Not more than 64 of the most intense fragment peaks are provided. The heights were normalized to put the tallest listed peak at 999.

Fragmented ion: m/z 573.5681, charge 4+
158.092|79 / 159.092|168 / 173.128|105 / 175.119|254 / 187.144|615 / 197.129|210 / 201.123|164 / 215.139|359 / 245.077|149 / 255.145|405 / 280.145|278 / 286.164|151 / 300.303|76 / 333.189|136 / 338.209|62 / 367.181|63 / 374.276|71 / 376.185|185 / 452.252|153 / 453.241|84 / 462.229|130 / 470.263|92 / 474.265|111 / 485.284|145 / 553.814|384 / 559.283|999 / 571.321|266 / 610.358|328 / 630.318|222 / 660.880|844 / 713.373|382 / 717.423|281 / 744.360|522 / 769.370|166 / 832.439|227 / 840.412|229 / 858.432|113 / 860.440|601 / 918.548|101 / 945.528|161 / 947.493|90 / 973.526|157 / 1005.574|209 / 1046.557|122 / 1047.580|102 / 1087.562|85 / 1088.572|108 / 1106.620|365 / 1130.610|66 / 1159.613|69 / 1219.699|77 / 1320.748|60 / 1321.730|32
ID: QLLDETSAITLTSTWKEVKK, 90%
Mods: none
Calculated mass: 2290.2420 Da
Explained intensity: 33%
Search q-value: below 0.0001
Source protein: Transcription elongation regulator 1 (Tcerg1, Q8CGF7)
Protein's organism: Mus musculus
Residues whose order the peaks leave open: Q1-D4, E5-A8, T14-E17, V18-K20
Fragment matches: {"660.88": "y11++", "553.81": "y9++", "1106.62": "y9", "610.36": "y10++", "717.42": "y12++", "840.41": "b8-H2O", "1005.57": "y8", "159.09": "W immonium", "769.37": "b7-H2O", "452.25": "b4-H2O", "858.43": "b8", "918.55": "y7", "470.26": "b4", "453.24": "b4-NH3", "1219.70": "y10", "374.28": "y3", "338.21": "b3-NH3", "1320.75": "y11"}

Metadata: The sample analysed here came from Mus musculus. The digesting enzyme was trypsin. Data were collected with HCD fragmentation on Q Exactive HF-X.